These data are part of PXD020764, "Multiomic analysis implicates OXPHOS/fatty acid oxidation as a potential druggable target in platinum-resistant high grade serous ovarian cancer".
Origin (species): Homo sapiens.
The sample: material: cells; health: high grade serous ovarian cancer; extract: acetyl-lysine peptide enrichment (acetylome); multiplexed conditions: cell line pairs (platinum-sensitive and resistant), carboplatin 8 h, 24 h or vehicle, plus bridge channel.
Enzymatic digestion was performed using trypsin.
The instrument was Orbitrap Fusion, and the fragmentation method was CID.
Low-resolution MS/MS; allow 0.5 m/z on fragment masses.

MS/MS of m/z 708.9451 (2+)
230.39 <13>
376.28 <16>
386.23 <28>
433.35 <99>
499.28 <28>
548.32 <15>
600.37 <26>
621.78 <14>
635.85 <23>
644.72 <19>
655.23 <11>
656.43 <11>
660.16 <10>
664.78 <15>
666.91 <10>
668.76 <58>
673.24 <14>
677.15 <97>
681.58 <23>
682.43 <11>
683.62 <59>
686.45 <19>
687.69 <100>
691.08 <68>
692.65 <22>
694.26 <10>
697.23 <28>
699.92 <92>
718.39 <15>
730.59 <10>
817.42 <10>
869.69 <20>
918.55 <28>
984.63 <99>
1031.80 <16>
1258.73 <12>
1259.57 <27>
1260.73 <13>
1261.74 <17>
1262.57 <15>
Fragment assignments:
y1	376.28
y2	433.35
y3	548.32
y4	718.39
y5	817.42
y6	918.55
b2	386.23
b3	499.28
b4	600.37
b6	869.69
b7	984.63
p-H2O(2+)	699.92
Call: [TMT6plex]-GVITVK[Acetyl]DGK[TMT6plex]
Probability correct: 0.99
Could also be: n/a
Mods: a TMT 6/10/11-plex tag on the N-terminus, acetylation on K6 and a TMT 6/10/11-plex tag on K9 | Theoretical neutral mass: 1415.8754 Da | Mass error: +0.2 ppm | Bonds covered: 7 of 8 | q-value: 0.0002 | Source protein: 60 kDa heat shock protein, mitochondrial (HSPD1, P10809) | Residues: 197-205 | Protein's organism: Homo sapiens | Neutral mass: 1415.876 Da